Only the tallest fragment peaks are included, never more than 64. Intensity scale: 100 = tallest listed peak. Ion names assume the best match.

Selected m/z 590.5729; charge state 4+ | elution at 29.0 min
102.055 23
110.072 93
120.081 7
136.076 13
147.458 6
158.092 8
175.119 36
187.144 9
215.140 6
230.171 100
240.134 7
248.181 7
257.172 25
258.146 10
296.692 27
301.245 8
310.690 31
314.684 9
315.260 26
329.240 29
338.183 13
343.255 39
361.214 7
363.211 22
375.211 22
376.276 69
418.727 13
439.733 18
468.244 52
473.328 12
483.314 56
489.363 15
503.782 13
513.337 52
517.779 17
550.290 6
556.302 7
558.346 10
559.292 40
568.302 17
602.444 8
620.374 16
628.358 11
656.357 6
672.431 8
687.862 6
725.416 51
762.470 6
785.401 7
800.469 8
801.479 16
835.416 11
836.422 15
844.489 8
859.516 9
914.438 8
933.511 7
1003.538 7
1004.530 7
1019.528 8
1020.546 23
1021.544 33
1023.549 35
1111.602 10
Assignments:
102.055  immonium E
110.072  immonium H
187.144  internal TI-CO
215.140  internal TI
230.171  whole tag
240.134  internal GVT-H2O
257.172  y2(2+)
258.146  internal GVT
301.245  a1
310.690  b4(2+)
314.684  y3(2+)
329.240  b1
363.211  y4(2+)
375.211  b5(2+)
376.276  y1
418.727  y5-H2O(2+)
439.733  b6(2+)
468.244  b7(2+)
483.314  b3
503.782  y7-H2O(2+)
513.337  y2
517.779  b8(2+)
556.302  y8(2+)
559.292  b9-H2O(2+)
568.302  b9(2+)
620.374  b4
628.358  y3
687.862  b12-H2O(2+)
725.416  y4
1111.602  y8
Potential peptides:
1) (tmt)-VPGHEEGVTISGLEPDHK(tmt) (confidence 99%)
Precursor error: +1.7 ppm; Backbone bonds with an ion: 13 of 17; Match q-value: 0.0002; From protein: Tenascin-X (TNXB, P22105); Organism: Homo sapiens; Residues the ladder does not order: P2-G3, S11-E14

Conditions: Organism(s): Homo sapiens. Quantitative proteomics comparing synovial tissue from rheumatoid arthritis and osteoarthritis patients undergoing joint replacement. Patient samples were pooled into three groups per disease, TMT-labelled, combined into one multiplex and fractionated by high pH reversed phase; each run is one fraction of the mixed sample. Experimental condition: run type: fraction series; material: synovial tissue; mixed groups: rheumatoid arthritis pools and osteoarthritis pools; extract: high pH reversed-phase peptide fraction. Proteins were proteolysed with trypsin. The measurements used Q Exactive as the mass spectrometer and HCD for fragmentation.